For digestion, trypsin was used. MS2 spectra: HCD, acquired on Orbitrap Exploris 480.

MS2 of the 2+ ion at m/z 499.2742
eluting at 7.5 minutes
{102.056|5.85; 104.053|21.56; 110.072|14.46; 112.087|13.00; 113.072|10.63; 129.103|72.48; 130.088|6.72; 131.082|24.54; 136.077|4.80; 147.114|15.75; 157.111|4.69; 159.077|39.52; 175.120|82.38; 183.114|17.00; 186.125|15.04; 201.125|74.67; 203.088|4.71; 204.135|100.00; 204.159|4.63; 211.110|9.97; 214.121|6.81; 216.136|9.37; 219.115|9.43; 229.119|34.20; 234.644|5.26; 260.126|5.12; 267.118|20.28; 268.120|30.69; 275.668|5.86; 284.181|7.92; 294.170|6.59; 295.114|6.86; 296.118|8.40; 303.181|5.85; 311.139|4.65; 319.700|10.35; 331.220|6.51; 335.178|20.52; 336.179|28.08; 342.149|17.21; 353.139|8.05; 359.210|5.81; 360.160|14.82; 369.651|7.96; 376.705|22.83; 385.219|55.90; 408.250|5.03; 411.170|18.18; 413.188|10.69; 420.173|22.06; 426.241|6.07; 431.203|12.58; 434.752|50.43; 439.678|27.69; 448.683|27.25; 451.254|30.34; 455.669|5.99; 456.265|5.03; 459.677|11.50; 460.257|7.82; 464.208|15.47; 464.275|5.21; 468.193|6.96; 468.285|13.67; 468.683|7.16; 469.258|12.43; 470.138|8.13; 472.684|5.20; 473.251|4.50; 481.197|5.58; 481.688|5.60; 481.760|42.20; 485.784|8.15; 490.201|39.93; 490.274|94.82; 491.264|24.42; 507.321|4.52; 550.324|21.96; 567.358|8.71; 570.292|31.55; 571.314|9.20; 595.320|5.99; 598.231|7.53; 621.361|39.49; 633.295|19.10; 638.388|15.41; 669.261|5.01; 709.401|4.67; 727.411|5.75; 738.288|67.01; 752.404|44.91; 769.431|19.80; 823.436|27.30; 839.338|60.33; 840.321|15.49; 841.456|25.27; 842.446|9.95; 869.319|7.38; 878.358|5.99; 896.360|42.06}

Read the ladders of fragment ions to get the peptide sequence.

The precursor at m/z 499.2742, charge 2+, has a neutral mass of 996.534 Da.

y series, C-terminal end first, starting from the mass of water plus a proton (19.018):
y1 175.120: +156.102 = R
y2 331.220: +156.100 = R
y3 468.285: +137.065 = H
y4 567.358: +99.073 = V
y5 638.388: +71.030 = A
y6 769.431: +131.043 = M
From the last y ion to the intact peptide (MH+): 228.11 = a mass that would fit D + L/I, or E + V, or M + P

Beginning at a proton (1.007), read the b ions from the N-terminus:
b2 229.119: +228.112 = a mass that would fit D + L/I, or E + V, or M + P
b3 360.160: +131.041 = M
b4 431.203: +71.043 = A
b? 823.436: +392.233 = a gap that this step does not resolve
Going from the last b ion to the whole peptide (MH+ minus water): 156.09 = R

Partial sequence: <gap 228.112>MAVHRR.

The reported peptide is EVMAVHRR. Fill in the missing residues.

EV weighs 228.111, for the gap of 228.112.
Whole peptide: calculated 996.529 Da, measured 996.534.

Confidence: confident
Fragment ions: precursor-H2O++ 490.274, y1 175.120, a2 201.125, y6++ 385.219, y7++ 434.752, y6-NH3 752.404, y5-NH3 621.361, b2 229.119, y3-NH3 451.254, b7 823.436, y6-NH3++ 376.705, y4-NH3 550.324, Imm-M 104.053, y6 769.431, b3-H2O 342.149, y5 638.388, b3 360.160, Imm-H 110.072, y3 468.285, Imm-R-NH3 112.087, b4 431.203, b4-H2O 413.188, y5++ 319.700, b2-H2O 211.110, y4 567.358, y4++ 284.181, y2 331.220, y7-NH3++ 426.241, y4-NH3++ 275.668, a1 102.056, internal-AVHR 464.275, y1-H2O 157.111